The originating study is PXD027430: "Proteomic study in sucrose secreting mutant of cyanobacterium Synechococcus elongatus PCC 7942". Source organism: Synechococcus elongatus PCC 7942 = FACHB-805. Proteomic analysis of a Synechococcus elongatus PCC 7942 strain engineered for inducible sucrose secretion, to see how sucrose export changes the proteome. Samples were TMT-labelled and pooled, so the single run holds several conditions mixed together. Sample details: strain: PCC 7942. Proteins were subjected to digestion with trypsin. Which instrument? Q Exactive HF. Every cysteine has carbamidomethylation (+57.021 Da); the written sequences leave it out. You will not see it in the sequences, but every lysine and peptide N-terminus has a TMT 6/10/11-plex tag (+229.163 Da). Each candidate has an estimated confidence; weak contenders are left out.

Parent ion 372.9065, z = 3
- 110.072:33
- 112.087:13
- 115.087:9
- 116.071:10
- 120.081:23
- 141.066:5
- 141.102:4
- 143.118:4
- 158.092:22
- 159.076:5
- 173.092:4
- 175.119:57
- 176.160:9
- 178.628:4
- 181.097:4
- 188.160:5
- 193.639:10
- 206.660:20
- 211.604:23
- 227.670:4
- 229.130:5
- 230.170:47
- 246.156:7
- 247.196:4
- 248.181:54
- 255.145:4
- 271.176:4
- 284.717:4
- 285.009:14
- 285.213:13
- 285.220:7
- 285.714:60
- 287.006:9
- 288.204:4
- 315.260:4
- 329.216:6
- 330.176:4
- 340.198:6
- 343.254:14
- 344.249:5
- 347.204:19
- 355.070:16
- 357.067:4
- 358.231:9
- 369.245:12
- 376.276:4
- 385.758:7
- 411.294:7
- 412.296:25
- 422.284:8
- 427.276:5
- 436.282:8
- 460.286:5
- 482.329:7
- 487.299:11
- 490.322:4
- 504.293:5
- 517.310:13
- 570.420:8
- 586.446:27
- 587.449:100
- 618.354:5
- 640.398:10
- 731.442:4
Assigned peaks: y1 +R (175.119) | y2 +A (246.156) | y3 +T (347.204) | y4 +L (460.286) | y5 +G (517.310) | y6 +T (618.354) | y7 +I (731.442) | b1 2+ +R (193.639) | b4 2+ +ITG (329.216) | b5 2+ +L (385.758) | b6 2+ +T (436.282) | y1-NH3 (158.092) | y2-NH3 (229.130) | y3-NH3 (330.176) | b2-NH3 (482.329) | b4-NH3 (640.398) | b6-H2O 2+ (427.276) | imm R-NH3 (112.087) | whole tag (230.170)
Proposed sequence: RITGLTAR
Confidence: 99%
Calculated mass: 1115.6978 Da; Error: -0.1 ppm; Explained intensity: 29%; Bonds covered: 7 of 7; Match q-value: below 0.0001; Protein: Small ribosomal subunit protein bS18 (rpsR, Q31P66); Position in protein: 39-46; Organism: Synechococcus elongatus; Precursor neutral mass: 1115.698 Da; Residues whose order the peaks leave open: none